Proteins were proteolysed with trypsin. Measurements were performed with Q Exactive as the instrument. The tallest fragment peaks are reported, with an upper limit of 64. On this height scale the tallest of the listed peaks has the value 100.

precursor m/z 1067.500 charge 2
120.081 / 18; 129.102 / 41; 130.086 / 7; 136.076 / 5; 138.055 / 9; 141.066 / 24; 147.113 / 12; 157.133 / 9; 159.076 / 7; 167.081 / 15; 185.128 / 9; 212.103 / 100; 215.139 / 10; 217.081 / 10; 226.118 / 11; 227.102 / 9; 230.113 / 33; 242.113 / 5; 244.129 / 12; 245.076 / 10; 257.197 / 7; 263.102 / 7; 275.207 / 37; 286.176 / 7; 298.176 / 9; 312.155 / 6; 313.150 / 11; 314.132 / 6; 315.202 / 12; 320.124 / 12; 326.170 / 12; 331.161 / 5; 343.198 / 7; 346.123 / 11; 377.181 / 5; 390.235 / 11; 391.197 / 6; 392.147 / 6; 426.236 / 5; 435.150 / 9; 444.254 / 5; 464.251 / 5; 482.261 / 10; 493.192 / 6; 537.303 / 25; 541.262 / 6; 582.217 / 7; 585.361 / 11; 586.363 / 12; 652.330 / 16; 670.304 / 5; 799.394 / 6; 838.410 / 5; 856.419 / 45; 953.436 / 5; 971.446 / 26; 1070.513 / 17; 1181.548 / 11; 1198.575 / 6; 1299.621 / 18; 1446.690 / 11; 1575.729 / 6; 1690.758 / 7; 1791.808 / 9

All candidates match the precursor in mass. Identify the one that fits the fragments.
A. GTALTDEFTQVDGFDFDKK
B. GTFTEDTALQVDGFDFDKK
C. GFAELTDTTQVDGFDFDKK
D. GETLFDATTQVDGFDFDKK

Candidate A. Matched b and y ion counts: 18 for A, 11 for B, 11 for C and 11 for D.

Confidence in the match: 0.99
Labelled peaks: 147.113 [y1+], 275.207 [y2+], 390.235 [y3+], 537.303 [y4+], 652.330 [y5+], 799.394 [y6+], 856.419 [y7+], 971.446 [y8+], 1070.513 [y9+], 1198.575 [y10+], 1299.621 [y11+], 1446.690 [y12+], 1575.729 [y13+], 1690.758 [y14+], 1791.808 [y15+], 159.076 [b2+], 230.113 [b3+], 343.198 [b4+], 129.102 [y1-H2O+], 130.086 [y1-NH3+], 257.197 [y2-H2O+], 838.410 [y7-H2O+], 953.436 [y8-H2O+], 1181.548 [y10-NH3+], 141.066 [b2-H2O+], 212.103 [b3-H2O+], 426.236 [b5-H2O+], 541.262 [b6-H2O+], 670.304 [b7-H2O+], 315.202 [a4+], 157.133 [int(AL-CO)], 185.128 [int(AL)], 215.139 [int(LT)], 217.081 [int(TD)], 244.129 [int(DK)], 245.076 [int(DE)], 263.102 [int(FD)], 286.176 [int(TAL)], 320.124 [int(DGF)], 346.123 [int(TDE)], 377.181 [int(FTQ)], 391.197 [int(FDK)], 392.147 [int(DEF)], 435.150 [int(DGFD)], 493.192 [int(TDEF)], 120.081 [F immonium]